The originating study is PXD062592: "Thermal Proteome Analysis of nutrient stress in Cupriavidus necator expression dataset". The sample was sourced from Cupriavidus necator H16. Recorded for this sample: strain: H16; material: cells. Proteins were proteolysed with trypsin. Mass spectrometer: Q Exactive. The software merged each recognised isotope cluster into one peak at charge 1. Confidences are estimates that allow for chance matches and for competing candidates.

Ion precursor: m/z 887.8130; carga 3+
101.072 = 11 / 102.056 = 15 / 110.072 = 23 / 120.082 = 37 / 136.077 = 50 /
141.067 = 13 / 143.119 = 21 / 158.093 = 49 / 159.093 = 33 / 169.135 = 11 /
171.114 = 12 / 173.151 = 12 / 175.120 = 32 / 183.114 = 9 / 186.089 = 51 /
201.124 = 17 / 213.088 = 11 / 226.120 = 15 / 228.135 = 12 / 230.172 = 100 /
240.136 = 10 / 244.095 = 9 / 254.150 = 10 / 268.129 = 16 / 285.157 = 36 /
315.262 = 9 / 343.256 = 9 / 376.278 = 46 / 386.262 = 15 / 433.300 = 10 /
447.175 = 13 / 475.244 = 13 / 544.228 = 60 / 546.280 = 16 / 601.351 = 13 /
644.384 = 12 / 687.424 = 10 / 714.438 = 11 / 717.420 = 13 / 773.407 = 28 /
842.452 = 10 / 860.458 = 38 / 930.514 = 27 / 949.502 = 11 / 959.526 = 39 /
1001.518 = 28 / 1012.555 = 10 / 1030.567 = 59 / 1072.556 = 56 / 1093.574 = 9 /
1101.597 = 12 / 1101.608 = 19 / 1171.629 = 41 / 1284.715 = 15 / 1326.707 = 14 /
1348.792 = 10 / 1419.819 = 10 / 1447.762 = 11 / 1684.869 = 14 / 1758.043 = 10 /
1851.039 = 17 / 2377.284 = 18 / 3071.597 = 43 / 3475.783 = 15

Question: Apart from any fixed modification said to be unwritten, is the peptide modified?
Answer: Affirmative: a TMT 6/10/11-plex tag on K7.

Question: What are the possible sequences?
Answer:
1) NAVTDLK[TMT6plex]QDYLVADINLAGWGR 99%

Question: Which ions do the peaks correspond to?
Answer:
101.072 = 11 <imm. Q> / 102.056 = 15 <unassigned> / 110.072 = 23 <unassigned> / 120.082 = 37 <unassigned> / 136.077 = 50 <imm. Y> /
141.067 = 13 <unassigned> / 143.119 = 21 <unassigned> / 158.093 = 49 <a2> / 159.093 = 33 <imm. W> / 169.135 = 11 <unassigned> /
171.114 = 12 <unassigned> / 173.151 = 12 <unassigned> / 175.120 = 32 <y1> / 183.114 = 9 <unassigned> / 186.089 = 51 <b2> /
201.124 = 17 <unassigned> / 213.088 = 11 <unassigned> / 226.120 = 15 <unassigned> / 228.135 = 12 <unassigned> / 230.172 = 100 <cleaved tag> /
240.136 = 10 <unassigned> / 244.095 = 9 <unassigned> / 254.150 = 10 <unassigned> / 268.129 = 16 <b3-NH3> / 285.157 = 36 <b3> /
315.262 = 9 <unassigned> / 343.256 = 9 <unassigned> / 376.278 = 46 <unassigned> / 386.262 = 15 <unassigned> / 433.300 = 10 <unassigned> /
447.175 = 13 <unassigned> / 475.244 = 13 <y4> / 544.228 = 60 <unassigned> / 546.280 = 16 <y5> / 601.351 = 13 <internal-K[TMT6plex]QD> /
644.384 = 12 <unassigned> / 687.424 = 10 <internal-TDLK[TMT6plex]> / 714.438 = 11 <internal-DLK[TMT6plex]Q> / 717.420 = 13 <unassigned> / 773.407 = 28 <y7> /
842.452 = 10 <unassigned> / 860.458 = 38 <unassigned> / 930.514 = 27 <unassigned> / 949.502 = 11 <unassigned> / 959.526 = 39 <unassigned> /
1001.518 = 28 <y9> / 1012.555 = 10 <unassigned> / 1030.567 = 59 <unassigned> / 1072.556 = 56 <y10> / 1093.574 = 9 <unassigned> /
1101.597 = 12 <unassigned> / 1101.608 = 19 <unassigned> / 1171.629 = 41 <y11> / 1284.715 = 15 <y12> / 1326.707 = 14 <unassigned> /
1348.792 = 10 <unassigned> / 1419.819 = 10 <unassigned> / 1447.762 = 11 <y13> / 1684.869 = 14 <unassigned> / 1758.043 = 10 <unassigned> /
1851.039 = 17 <unassigned> / 2377.284 = 18 <y19> / 3071.597 = 43 <unassigned> / 3475.783 = 15 <unassigned>

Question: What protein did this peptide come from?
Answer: Adenosylhomocysteinase (ahcY, Q0KF25), residues 2 to 23.

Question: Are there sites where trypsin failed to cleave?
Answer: Count: 1. Location: after K7.